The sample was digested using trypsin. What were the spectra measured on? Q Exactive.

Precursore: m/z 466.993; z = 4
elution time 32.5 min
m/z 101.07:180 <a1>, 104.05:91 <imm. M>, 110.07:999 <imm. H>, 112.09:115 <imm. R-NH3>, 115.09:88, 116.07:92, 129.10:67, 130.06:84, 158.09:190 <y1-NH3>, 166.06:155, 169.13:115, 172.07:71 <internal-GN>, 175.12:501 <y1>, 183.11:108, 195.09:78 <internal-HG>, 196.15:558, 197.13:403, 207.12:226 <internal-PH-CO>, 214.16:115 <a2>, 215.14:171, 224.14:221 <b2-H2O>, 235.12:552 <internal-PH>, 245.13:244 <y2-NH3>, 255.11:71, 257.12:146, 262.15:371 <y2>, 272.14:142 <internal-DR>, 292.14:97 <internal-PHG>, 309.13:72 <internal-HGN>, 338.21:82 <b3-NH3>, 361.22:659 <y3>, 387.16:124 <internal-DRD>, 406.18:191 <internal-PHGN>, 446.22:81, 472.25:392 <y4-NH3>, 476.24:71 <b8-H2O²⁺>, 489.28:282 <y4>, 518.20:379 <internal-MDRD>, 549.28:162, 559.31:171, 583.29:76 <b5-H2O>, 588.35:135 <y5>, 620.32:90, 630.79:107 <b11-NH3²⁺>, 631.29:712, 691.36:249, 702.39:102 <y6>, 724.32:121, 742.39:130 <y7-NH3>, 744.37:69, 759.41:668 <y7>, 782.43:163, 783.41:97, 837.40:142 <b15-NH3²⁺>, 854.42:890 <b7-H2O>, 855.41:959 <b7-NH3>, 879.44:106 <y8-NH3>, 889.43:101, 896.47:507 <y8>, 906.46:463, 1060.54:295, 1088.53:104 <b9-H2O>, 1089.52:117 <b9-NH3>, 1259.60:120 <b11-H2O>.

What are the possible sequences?
QLLMDRDPHGNVQVSR [99%]

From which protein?
Pyrophosphate--fructose 6-phosphate 1-phosphotransferase (pfp, A0A0B7GS32, Treponema phagedenis), residues 373 to 388; the same sequence is also encoded elsewhere (other genes: 1).

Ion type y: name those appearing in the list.
y1, y2, y3, y4, y5, y6, y7 and y8.

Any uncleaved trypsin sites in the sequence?
1, namely after R6.

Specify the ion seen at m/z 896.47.
That peak, m/z 896.47, is y8: the last 8 residues (HGNVQVSR), charge 1+.